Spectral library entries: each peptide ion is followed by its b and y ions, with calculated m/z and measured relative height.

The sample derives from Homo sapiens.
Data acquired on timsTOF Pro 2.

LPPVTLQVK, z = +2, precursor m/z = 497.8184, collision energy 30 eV
374.240,373 = y_3
487.324,194 = y_4
508.313,179 = b_5
588.372,774 = y_5
687.440,419 = y_6
749.456,74 = b_7
784.493,999 = y_7
881.545,518 = y_8

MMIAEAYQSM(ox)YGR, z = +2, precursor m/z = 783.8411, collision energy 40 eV
232.140,433 = y_2
263.088,747 = b_2
376.172,442 = b_3
395.204,199 = y_3
447.209,438 = b_4
542.239,451 = y_4
576.252,367 = b_5
629.271,513 = y_5
647.289,583 = b_6
757.330,999 = y_6
810.352,327 = b_7
920.393,411 = y_7
938.411,137 = b_8
991.430,690 = y_8
1025.443,287 = b_9
1120.473,292 = y_9
1191.510,451 = y_10
1304.594,261 = y_11

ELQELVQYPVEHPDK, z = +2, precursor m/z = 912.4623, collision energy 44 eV
359.193,484 = y_3
371.193,396 = b_3
496.251,516 = y_4
500.235,365 = b_4
613.319,389 = b_5
625.294,71 = y_5
821.415,602 = y_7
840.446,634 = b_7
984.479,769 = y_8
1003.509,999 = b_8
1112.537,507 = y_9
1211.605,293 = y_10

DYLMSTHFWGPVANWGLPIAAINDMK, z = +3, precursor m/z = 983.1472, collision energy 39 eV
392.182,193 = b_3
486.763,536 = y_9²⁺
507.223,468 = y_4
543.305,567 = y_10²⁺
620.307,114 = y_5
664.855,645 = y_12²⁺
668.295,520 = b_11²⁺
691.344,484 = y_6
721.877,406 = y_13²⁺
757.395,458 = y_14²⁺
762.381,905 = y_7
810.369,505 = b_14²⁺
848.361,510 = b_7
855.456,473 = y_16²⁺
903.409,224 = b_15²⁺
931.920,317 = b_16²⁺
972.518,453 = y_9
988.462,999 = b_17²⁺
1085.602,270 = y_10
1093.530,406 = b_19²⁺
1142.624,562 = y_11
1181.508,281 = b_9
1238.530,349 = b_10
1278.630,468 = y_23²⁺
1434.651,250 = b_12
1505.688,260 = b_13
1619.731,224 = b_14

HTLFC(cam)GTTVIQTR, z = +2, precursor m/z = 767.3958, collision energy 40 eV
239.114,859 = b_2
352.198,340 = b_3
499.266,586 = b_4
659.297,497 = b_5
716.318,234 = b_6
717.425,329 = y_6
818.473,368 = y_7
875.495,290 = y_8
1035.525,999 = y_9
1182.594,329 = y_10
1295.678,340 = y_11
1396.725,229 = y_12

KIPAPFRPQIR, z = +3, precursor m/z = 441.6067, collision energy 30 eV
335.211,380 = y_5²⁺
339.239,173 = b_3
408.746,296 = y_6²⁺
457.272,446 = y_7²⁺
492.791,999 = y_8²⁺
513.314,350 = y_4
541.317,868 = y_9²⁺
597.859,442 = y_10²⁺
669.415,242 = y_5
816.484,300 = y_6
913.537,258 = y_7
984.574,280 = y_8

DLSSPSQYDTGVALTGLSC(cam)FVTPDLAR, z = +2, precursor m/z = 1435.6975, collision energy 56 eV
359.240,675 = y_3
474.267,351 = y_4
571.320,999 = y_5
672.367,269 = y_6
715.326,406 = b_7
771.436,351 = y_7
918.504,181 = y_8
993.416,445 = b_9
1078.535,329 = y_9
1094.464,126 = b_10
1165.567,148 = y_10
1250.554,154 = b_12
1335.673,263 = y_12
1436.720,285 = y_13
1549.804,313 = y_14
1620.841,280 = y_15

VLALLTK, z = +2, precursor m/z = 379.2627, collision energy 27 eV
248.160,368 = y_2
284.197,269 = b_3
361.245,434 = y_3
474.329,452 = y_4
545.366,999 = y_5
658.450,358 = y_6

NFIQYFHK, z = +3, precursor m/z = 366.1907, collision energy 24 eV
284.172,506 = y_2
297.655,999 = y_4²⁺
418.227,698 = y_6²⁺
431.240,486 = y_3
594.303,705 = y_4
722.362,719 = y_5
835.446,370 = y_6

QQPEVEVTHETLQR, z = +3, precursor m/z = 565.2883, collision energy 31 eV
392.209,940 = y_6²⁺
416.262,518 = y_3
442.733,577 = y_7²⁺
517.309,414 = y_4
606.323,466 = y_10²⁺
646.352,385 = y_5
670.844,584 = y_11²⁺
719.370,733 = y_12²⁺
783.400,999 = y_13²⁺
783.411,599 = y_6
983.527,577 = y_8
1112.569,540 = y_9
1211.638,318 = y_10